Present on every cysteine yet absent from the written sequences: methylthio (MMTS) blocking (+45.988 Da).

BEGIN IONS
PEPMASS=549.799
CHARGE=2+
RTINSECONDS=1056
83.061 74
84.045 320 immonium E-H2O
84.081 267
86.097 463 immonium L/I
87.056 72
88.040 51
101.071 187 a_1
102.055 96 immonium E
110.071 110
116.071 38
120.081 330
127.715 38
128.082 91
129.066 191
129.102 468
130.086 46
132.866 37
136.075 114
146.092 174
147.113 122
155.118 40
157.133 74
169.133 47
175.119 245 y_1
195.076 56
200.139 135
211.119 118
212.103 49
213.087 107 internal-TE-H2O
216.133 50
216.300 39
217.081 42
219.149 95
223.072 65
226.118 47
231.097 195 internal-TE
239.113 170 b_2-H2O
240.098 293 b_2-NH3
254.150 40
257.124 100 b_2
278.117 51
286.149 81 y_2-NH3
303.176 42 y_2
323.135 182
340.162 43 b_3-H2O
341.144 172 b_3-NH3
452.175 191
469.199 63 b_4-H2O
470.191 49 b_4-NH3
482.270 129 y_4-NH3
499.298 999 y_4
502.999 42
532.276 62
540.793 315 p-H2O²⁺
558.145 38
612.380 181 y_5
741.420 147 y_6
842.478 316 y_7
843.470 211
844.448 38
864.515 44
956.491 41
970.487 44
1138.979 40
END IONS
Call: QQTEIPVQR [almost certain, 99%]
Mods: none
Calculated mass: 1097.5829 Da
Matched intensity: 53%
Bond coverage: 6 of 8
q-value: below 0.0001
Organism: Diaphorina citri
Precursor neutral mass: 1097.583 Da
Residues the ladder does not order: P6-V7

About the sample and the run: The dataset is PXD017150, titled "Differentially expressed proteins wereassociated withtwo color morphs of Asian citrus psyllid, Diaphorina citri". Species of origin: Diaphorina citri. The protease used was trypsin. Instrument for these spectra: Q Exactive.